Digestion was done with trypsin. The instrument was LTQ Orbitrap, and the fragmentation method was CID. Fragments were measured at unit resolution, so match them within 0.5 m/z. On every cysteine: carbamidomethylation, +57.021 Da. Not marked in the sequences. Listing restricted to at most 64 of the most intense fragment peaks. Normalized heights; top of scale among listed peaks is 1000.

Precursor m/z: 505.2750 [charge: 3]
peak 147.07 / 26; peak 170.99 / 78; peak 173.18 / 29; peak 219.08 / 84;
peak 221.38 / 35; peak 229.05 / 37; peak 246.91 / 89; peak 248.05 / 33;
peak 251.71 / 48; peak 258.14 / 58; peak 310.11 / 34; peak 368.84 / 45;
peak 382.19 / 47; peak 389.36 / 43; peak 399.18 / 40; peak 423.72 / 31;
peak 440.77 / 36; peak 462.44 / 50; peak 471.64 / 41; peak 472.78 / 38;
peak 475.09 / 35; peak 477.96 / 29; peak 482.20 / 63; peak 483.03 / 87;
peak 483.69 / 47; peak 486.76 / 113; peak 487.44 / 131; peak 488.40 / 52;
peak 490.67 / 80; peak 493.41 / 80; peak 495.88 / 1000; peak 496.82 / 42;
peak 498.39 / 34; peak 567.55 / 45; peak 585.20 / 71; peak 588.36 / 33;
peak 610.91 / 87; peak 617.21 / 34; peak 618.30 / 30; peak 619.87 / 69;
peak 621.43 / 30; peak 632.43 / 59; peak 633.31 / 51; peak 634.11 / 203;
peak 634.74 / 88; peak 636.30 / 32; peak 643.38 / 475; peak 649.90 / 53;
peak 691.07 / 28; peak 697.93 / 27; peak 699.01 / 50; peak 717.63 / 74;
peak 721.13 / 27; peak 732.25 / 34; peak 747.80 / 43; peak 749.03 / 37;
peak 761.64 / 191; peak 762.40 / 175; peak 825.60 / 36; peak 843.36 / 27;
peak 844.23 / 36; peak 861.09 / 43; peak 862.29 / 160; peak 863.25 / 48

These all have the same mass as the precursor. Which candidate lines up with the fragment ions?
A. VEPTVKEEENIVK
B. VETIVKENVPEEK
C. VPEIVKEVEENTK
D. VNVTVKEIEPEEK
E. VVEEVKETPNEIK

B.

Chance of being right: 0.90
Matched peaks: 147.07 (y1), 229.05 (b2), 486.76 (y8^2), 610.91 (b11-H2O^2), 634.74 (y11-H2O^2 or y11-NH3^2), 643.38 (y11^2)